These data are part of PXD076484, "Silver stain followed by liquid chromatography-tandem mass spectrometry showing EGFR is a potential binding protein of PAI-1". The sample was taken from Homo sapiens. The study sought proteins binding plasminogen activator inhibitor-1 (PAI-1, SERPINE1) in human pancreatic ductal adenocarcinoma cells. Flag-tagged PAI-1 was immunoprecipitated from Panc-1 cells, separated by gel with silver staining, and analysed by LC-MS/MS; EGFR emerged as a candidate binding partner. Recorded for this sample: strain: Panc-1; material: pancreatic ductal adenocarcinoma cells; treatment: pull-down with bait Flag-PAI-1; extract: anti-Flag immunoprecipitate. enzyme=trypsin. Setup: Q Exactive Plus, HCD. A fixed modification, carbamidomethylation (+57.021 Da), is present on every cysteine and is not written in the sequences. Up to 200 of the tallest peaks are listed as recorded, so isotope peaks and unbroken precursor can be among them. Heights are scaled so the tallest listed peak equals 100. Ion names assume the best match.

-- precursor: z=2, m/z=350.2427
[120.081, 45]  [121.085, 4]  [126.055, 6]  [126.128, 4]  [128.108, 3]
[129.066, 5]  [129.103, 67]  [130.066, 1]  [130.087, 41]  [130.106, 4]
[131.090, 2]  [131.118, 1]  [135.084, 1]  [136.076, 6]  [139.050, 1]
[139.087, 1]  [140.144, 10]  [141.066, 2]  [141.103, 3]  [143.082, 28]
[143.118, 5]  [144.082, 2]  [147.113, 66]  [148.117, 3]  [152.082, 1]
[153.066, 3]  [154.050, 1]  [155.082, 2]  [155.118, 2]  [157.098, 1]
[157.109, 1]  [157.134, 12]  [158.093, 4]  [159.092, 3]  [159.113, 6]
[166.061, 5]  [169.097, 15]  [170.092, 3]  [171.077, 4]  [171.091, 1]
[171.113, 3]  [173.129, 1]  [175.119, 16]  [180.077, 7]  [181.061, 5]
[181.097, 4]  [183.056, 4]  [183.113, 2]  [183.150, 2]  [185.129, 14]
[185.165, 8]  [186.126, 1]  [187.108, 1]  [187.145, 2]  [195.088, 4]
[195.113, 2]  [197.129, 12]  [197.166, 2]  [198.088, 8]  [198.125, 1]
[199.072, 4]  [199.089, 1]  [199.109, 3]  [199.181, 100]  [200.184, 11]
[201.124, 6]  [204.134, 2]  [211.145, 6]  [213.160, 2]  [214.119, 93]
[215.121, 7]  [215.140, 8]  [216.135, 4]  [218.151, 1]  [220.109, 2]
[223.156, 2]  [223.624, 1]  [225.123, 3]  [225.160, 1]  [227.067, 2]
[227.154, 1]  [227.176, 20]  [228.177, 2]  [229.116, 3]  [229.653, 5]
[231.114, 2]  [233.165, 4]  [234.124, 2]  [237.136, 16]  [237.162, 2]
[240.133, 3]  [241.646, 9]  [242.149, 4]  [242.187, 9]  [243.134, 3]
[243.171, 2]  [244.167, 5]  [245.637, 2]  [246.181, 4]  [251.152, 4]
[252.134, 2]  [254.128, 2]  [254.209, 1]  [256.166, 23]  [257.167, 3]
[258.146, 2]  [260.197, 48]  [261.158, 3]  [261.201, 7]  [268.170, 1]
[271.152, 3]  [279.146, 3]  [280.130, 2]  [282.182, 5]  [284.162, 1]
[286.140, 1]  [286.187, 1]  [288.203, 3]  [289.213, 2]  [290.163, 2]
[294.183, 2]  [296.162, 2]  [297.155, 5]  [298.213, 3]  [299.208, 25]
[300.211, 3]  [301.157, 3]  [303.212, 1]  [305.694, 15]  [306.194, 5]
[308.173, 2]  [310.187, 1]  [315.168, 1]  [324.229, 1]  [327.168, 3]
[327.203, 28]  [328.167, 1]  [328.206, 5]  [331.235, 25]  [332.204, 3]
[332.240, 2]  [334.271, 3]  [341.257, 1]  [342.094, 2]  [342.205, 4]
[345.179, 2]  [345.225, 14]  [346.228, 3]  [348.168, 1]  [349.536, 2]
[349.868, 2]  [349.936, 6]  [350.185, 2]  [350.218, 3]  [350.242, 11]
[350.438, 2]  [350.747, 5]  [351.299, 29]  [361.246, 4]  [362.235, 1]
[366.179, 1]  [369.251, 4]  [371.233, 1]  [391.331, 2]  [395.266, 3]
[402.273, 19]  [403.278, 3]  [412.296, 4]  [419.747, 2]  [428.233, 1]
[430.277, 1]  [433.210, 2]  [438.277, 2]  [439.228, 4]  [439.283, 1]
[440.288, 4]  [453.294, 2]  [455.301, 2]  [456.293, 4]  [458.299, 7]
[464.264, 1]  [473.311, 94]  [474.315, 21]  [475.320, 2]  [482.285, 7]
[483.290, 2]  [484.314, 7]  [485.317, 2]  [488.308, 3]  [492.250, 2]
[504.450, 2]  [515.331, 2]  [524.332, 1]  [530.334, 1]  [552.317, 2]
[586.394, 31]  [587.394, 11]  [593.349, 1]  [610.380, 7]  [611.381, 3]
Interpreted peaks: 199.181 a2, 473.311 y5, 214.119 internal AAA, 129.103 y1-H2O, 147.113 y1, 260.197 y2, 130.087 y1-NH3, 586.394 y6, 327.203 internal LAAA, 331.235 y3, 256.166 internal LAA, 474.315 y5 isotope, 227.176 b2, 402.273 y4, 350.242 p++, 587.394 y6 isotope, 200.184 a2 isotope, 242.187 y2-H2O, 261.201 y2 isotope, 215.121 internal AAA isotope, 350.747 p++ isotope, 328.206 internal LAAA isotope, 130.106 y1-H2O isotope, 440.288 b5, 412.296 a5, 369.251 b4, 403.278 y4 isotope, 298.213 b3, 148.117 y1 isotope, 257.167 internal LAA isotope, 332.240 y3 isotope, 228.177 b2 isotope, 243.171 y2-NH3, 131.090 y1-NH3 isotope, 475.320 y5 2nd isotope, 341.257 a4
Candidate peptides:
1. LLAAALK [99%]
Calculated monoisotopic mass: 698.4691 Da
Mass error: +2.5 ppm
Matched intensity: 53%
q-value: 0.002
Observed mass: 698.471 Da
Order not shown by the fragments: none